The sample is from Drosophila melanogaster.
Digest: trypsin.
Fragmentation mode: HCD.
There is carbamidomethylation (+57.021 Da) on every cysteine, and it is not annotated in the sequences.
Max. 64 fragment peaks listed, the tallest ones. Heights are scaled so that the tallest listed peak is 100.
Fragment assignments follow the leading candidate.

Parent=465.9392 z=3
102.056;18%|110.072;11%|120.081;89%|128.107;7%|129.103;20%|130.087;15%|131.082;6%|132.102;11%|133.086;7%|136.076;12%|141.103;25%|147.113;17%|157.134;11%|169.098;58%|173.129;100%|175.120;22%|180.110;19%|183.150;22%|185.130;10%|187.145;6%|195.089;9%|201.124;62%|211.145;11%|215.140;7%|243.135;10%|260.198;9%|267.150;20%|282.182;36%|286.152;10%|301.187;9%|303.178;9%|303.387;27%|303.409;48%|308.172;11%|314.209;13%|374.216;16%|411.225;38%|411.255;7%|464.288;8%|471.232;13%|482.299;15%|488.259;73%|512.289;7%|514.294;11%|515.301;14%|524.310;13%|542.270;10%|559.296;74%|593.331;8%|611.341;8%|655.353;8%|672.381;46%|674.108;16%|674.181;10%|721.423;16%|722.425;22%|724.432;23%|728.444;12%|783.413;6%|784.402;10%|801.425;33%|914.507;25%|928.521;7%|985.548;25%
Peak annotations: 175.120: y1 | 303.178: y2 | 374.216: y3 | 488.259: y4 | 559.296: y5 | 672.381: y6 | 801.425: y7 | 914.507: y8 | 985.548: y9 | 201.124: b2 | 314.209: b3 | 482.299: b5 | 724.432: b7 | 286.152: y2-17 | 471.232: y4-17 | 542.270: y5-17 | 655.353: y6-17 | 783.413: y7-18 | 784.402: y7-17 | 464.288: b5-18 | 173.129: a2 | 141.103: PA-28 internal | 157.134: AL-28 internal | 169.098: PA internal | 183.150: IP-28 internal | 185.130: AL internal | 211.145: IP internal | 215.140: LE-28 internal | 243.135: LE internal | 282.182: IPA internal | 411.225: PALE internal | 524.310: PALEL internal | 102.056: imm E
Proposed peptides:
1. SIIPALELANAQR (confidence 0.99)
Modifications: none
Explained intensity: 64%
Bonds covered: 11 of 12
Precursor neutral mass: 1394.796 Da
Order taken from the database: S1-I2